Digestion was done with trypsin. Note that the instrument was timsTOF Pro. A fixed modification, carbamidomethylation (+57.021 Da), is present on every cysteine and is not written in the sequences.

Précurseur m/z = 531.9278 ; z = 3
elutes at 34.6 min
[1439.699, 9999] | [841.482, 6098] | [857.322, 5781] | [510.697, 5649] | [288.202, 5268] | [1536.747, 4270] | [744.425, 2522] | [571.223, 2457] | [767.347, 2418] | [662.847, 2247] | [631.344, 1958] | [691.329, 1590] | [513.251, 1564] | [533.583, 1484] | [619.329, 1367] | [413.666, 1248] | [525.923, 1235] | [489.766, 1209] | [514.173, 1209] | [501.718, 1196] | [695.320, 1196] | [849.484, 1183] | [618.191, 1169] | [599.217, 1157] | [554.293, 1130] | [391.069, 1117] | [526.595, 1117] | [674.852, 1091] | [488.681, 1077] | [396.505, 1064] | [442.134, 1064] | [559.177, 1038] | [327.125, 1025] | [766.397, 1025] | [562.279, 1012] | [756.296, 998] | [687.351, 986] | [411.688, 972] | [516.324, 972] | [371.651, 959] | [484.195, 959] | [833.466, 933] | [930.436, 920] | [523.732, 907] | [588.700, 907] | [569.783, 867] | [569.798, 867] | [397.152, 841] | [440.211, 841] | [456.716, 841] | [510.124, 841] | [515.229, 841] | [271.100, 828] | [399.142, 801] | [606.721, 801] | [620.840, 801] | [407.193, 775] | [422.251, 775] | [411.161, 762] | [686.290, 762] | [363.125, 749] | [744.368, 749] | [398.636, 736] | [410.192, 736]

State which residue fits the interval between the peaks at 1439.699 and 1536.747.
Observed 97.048, residue mass 97.053, matched to proline (P).

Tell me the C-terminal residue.
Residue: arginine (R).

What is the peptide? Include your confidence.
1. GPDSVCHPLDLDLR (0.99)

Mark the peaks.
1439.699 [y12], 841.482 [y7], 288.202 [y2], 1536.747 [y13], 744.425 [y6], 662.847 [y11^2+], 631.344 [y5], 619.329 [y10^2+], 525.923 [precursor-18^3+], 489.766 [y8^2+], 516.324 [y4], 484.195 [internal-SVCH], 569.783 [y9^2+]

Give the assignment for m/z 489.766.
mz=489.766; ion=y8^2+; description=the last 8 residues (HPLDLDLR), charge 2+

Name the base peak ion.
m/z 1439.699 = y12; the last 12 residues (DSVCHPLDLDLR), charge 1+.

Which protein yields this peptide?
Uncharacterized protein (CCNA_00263, A0A0H3C6D7), residues 94 to 107.

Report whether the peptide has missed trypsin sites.
No.